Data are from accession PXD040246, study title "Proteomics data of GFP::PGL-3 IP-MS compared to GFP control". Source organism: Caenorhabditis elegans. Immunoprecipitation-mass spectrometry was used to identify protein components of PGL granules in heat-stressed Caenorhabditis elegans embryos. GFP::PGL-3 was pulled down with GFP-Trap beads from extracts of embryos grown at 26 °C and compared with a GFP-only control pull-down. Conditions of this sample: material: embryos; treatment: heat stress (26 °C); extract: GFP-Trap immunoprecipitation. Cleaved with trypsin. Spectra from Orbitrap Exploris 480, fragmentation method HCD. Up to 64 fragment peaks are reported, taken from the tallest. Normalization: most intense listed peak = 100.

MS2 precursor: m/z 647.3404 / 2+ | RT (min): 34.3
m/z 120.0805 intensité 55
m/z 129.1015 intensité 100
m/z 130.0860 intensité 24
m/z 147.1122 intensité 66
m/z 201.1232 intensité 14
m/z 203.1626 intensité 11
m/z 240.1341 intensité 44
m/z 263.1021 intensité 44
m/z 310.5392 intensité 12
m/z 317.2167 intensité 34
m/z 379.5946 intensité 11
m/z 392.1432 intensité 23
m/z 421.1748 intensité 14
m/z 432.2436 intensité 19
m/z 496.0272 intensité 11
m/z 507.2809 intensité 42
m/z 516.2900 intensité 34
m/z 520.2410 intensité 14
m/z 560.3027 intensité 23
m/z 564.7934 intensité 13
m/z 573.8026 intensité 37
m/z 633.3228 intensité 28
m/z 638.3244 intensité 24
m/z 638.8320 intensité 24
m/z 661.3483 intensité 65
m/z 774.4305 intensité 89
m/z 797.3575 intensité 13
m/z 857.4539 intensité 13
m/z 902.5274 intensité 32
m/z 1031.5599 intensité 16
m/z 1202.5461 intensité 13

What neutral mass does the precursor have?
With 1.00728 as the proton mass, (m/z − 1.00728) × 2 = 1292.666 Da.

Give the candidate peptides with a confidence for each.
FDEKLTQDGLK 0.99

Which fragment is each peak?
147.1122 (y1), 317.2167 (y3), 432.2436 (y4), 560.3027 (y5), 661.3483 (y6), 774.4305 (y7), 902.5274 (y8), 1031.5599 (y9), 516.2900 (y9 2+), 573.8026 (y10 2+), 263.1021 (b2), 392.1432 (b3), 520.2410 (b4), 633.3228 (b5), 129.1015 (y1-H2O), 130.0860 (y1-NH3), 507.2809 (y9-H2O 2+), 564.7934 (y10-H2O 2+), 638.3244 (precursor-H2O 2+), 120.0805 (imm. F), 638.8320 (precursor-H2O 2+ isotope)

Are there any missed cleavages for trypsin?
1 missed, following K4.

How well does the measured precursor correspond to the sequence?
Error +3.9 ppm vs. calculated m/z 647.3379.

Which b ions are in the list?
b2, b3, b4 and b5.

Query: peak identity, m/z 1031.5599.
The peak at m/z 1031.5599 belongs to y9, i.e. the last 9 residues (EKLTQDGLK), charge 1+.